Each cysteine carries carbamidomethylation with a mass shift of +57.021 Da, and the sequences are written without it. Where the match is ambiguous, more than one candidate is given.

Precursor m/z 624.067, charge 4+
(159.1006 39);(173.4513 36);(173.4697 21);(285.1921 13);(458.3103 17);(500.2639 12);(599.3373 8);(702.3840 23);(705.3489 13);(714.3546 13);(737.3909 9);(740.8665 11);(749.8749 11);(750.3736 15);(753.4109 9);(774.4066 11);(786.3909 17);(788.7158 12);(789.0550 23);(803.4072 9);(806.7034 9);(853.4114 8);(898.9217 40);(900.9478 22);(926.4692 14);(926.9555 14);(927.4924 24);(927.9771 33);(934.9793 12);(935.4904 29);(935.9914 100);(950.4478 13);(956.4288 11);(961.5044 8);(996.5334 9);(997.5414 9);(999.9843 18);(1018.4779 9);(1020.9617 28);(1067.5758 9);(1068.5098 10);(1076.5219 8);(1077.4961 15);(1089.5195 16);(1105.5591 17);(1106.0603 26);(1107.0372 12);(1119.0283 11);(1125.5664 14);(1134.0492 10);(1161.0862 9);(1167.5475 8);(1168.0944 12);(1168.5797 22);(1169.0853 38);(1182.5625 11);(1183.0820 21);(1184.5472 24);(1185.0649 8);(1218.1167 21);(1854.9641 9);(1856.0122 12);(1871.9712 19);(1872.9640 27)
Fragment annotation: 159.1006 is z1 +R | 714.3546 is z13++ | 749.8749 is z14++ +A | 1854.9641 is z18 | 927.9771 is z18++ | 1105.5591 is z21++ +EPE | 1182.5625 is z23++ +GP | 788.7158 is z23+++ | 285.1921 is c3 +LGP | 753.4109 is c7 | 996.5334 is c10 +SVG | 1067.5758 is c11 +A | 926.4692 is c18++ | 1076.5219 is c21++ +SGR | 750.3736 is c22+++ +P | 1168.5797 is c23++ +S | 789.0550 is z23+++ isotope | 997.5414 is c10 isotope | 1106.0603 is z21++ isotope | 1169.0853 is c23++ isotope
Peptide call: LGPEPELSVGAEHQAATFSGRPSR
Match confidence: 90%
Next best: none
Calculated monoisotopic mass: 2492.2408 Da
Bonds covered: 10 of 23
Species: Mus musculus

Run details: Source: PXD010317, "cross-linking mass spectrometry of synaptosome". Sample: Mus musculus. Sample conditions: run type: fraction series; strain: C57BL/6; material: cerebellum; extract: synaptosome fraction; treatment: DSSO cross-linking; fraction: SCX fraction 17. The protease here was trypsin. Measured on LTQ Orbitrap Elite (ETD).